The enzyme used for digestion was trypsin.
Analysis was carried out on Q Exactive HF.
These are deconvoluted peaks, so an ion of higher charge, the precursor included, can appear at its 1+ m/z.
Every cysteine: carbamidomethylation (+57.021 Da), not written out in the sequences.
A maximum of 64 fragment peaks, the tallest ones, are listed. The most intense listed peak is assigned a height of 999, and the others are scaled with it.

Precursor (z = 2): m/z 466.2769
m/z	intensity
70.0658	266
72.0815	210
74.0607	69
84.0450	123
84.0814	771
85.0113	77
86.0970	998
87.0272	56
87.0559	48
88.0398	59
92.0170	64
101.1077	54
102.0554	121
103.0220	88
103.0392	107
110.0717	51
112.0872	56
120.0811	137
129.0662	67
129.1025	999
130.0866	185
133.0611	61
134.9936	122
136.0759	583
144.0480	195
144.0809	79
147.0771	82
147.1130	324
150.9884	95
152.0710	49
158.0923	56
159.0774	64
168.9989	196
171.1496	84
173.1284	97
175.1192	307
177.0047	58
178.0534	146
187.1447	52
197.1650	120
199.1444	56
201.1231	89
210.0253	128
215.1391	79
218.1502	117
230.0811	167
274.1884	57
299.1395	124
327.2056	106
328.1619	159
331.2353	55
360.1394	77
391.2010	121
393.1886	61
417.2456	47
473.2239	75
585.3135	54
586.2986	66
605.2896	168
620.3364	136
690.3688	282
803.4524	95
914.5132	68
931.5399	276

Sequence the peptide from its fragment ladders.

The precursor's neutral mass is 930.539 Da, given m/z 466.2769 and charge 2+.

y ions read from the C-terminal end; the starting point is water plus a proton (19.018):
y1 147.1130: +128.0952 = K
y2 218.1502: +71.0372 = A
y3 331.2353: +113.0851 = L/I
y? 690.3688: +359.1335 = a gap of unknown composition
y? 803.4524: +113.0836 = L/I
Step from the final y ion to the whole peptide (MH+): 128.09 = K

What the steps support is KL<gap 359.1335>LAK; they leave the rest open. Mass does not tell L from I, so L stands for either.

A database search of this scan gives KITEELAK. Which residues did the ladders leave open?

TEE accounts for the 359.1335 gap (calc. 359.133).
Calculated mass 930.539 Da; observed 930.539 Da.

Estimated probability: 99%
Peak annotations: y1 147.1130 | y2 218.1502 | y3 331.2353 | y6 690.3688 | y7 803.4524 | y1-H2O 129.1025 | y1-NH3 130.0866 | y2-NH3 201.1231 | a1 101.1077 | int TEE 360.1394 | int ITEE 473.2239 | T immonium 74.0607 | E-H2O immonium 84.0450 | K-NH3 immonium 84.0814 | L/I immonium 86.0970 | E immonium 102.0554